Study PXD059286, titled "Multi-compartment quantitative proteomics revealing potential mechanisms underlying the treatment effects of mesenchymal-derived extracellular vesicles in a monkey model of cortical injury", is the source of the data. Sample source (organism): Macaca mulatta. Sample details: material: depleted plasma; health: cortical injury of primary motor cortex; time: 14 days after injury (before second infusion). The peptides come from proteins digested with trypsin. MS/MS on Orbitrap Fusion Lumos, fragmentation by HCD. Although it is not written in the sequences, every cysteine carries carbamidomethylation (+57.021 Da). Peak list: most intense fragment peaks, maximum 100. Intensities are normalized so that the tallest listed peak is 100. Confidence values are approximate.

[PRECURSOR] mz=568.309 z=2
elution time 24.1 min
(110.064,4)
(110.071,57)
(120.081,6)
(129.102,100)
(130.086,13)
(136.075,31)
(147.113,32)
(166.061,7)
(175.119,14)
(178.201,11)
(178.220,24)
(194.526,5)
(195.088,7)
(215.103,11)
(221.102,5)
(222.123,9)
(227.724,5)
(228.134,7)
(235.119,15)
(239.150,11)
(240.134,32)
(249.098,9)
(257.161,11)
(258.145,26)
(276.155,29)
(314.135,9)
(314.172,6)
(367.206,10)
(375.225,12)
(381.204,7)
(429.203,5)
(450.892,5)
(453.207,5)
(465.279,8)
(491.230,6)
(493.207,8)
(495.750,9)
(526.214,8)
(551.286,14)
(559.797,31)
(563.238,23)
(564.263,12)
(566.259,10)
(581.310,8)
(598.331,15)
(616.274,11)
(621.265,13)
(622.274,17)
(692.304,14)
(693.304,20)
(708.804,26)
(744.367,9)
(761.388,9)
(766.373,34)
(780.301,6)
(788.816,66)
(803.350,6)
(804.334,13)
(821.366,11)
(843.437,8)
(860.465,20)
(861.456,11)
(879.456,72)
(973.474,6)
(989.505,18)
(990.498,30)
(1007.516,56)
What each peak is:
  147.11 y1
  276.16 y2
  375.23 y3
  766.37 y6
  879.46 y7
  1007.52 y8
  257.16 b2
  598.33 b5
  761.39 b6
  381.20 b6^2
  860.47 b7
  989.51 b8
  129.10 y1-H2O
  130.09 y1-NH3
  258.15 y2-H2O
  861.46 y7-H2O
  990.50 y8-NH3
  495.75 y8-NH3^2
  239.15 b2-H2O
  240.13 b2-NH3
  581.31 b5-NH3
  744.37 b6-NH3
  843.44 b7-NH3
  559.80 p-NH3^2
  228.13 IN internal
  136.08 imm. Y
Best match: KQINNYVEK
Confidence in the match: high, 99%
Runners-up: n/a
Elemental formula: C50H82N14O16
Explained intensity: 55%
Bond coverage: 7 of 8
Observed mass: 1134.603 Da
Stretches of unproven order: none
Another precursor seems to contribute: VDVQAGACEGK, 2+, precursor 567.27. Ions: b2 215.10, b3 314.17, y4 493.21, y6 621.27, y7 692.30